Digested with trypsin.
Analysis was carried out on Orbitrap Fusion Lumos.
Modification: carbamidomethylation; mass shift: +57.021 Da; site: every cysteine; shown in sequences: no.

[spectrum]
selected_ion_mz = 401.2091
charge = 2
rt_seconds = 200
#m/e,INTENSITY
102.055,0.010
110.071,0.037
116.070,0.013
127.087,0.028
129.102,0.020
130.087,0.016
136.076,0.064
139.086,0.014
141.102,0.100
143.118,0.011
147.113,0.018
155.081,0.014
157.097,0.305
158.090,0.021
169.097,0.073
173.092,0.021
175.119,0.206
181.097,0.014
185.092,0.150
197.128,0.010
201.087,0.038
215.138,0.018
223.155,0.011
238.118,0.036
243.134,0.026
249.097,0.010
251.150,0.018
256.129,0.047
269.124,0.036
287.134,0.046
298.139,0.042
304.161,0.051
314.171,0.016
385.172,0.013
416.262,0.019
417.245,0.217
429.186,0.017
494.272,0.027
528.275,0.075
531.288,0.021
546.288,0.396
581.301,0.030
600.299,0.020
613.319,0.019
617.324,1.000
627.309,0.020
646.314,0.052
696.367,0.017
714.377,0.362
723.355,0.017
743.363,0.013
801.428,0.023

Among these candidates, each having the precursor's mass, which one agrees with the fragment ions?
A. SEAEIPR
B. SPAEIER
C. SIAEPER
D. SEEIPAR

SPAEIER, listed as B.

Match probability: 0.99
Labelled peaks:
617.324  y5
546.288  y4
714.377  y6
157.097  a2
417.245  y3
175.119  y1
185.092  b2
141.102  internal PA-CO
528.275  y4-H2O
169.097  internal PA
304.161  y2
256.129  b3
287.134  y2-NH3
298.139  internal PAE
201.087  internal AE
238.118  b3-H2O
243.134  internal EI
158.090  y1-NH3
173.092  internal AE-CO
600.299  y5-NH3
215.138  internal EI-CO
696.367  y6-H2O
314.171  internal AEI
385.172  b4
102.055  immonium E